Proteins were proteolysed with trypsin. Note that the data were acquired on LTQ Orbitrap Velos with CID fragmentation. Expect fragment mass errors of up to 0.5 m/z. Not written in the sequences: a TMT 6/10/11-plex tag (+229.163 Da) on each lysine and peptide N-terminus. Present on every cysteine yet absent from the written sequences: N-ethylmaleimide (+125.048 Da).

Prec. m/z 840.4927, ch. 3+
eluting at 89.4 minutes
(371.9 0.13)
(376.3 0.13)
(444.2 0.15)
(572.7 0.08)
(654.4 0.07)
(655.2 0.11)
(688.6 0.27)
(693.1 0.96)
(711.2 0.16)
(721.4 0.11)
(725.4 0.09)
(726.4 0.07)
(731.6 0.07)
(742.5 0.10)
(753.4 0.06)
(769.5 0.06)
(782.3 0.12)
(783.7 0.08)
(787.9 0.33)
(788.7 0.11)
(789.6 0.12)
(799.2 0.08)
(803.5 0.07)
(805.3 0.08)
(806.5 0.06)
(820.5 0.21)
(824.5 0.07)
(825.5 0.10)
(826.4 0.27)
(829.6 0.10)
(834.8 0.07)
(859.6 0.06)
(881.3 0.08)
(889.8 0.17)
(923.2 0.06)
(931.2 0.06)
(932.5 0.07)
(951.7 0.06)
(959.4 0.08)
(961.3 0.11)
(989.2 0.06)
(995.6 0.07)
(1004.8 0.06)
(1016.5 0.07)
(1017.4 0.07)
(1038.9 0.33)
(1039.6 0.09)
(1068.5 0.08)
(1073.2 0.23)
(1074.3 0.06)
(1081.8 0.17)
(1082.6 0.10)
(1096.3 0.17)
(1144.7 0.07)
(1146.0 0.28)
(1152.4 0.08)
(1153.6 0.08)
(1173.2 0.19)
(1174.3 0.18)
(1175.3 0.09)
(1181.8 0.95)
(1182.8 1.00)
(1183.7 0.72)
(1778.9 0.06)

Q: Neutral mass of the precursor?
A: 2518.456 Da, i.e. (m/z − 1.00728) × 3.

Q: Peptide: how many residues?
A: Its length is 14 residues.

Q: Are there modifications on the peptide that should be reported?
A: No, nothing to report.

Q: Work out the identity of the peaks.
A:
376.3 → y1
742.5 → y4
371.9 → y4++
688.6 → y8++
753.4 → y9++
803.5 → y10++
1038.9 → y12++
693.1 → y12+++
1096.3 → y13++
444.2 → b2
1144.7 → b6
654.4 → b7++
711.2 → b8++
889.8 → b10++
725.4 → y4-NH3 or y13-H2O+++
834.8 → precursor-H2O+++

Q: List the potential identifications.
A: VDKITEYLCEPLRK
Certainty: 99%
Close rivals: none

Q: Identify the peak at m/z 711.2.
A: The signal at m/z 711.2 corresponds to b8++, namely the first 8 residues (VDKITEYL), charge 2+.

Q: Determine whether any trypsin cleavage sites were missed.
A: Yes: after K3 and R13 (2 in all).

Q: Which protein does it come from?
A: AP-1 complex subunit beta-1 (Ap1b1, O35643), residues 115 to 128 (other genes whose proteins hold it: 1).

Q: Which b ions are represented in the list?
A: b2, b6, b7, b8 and b10.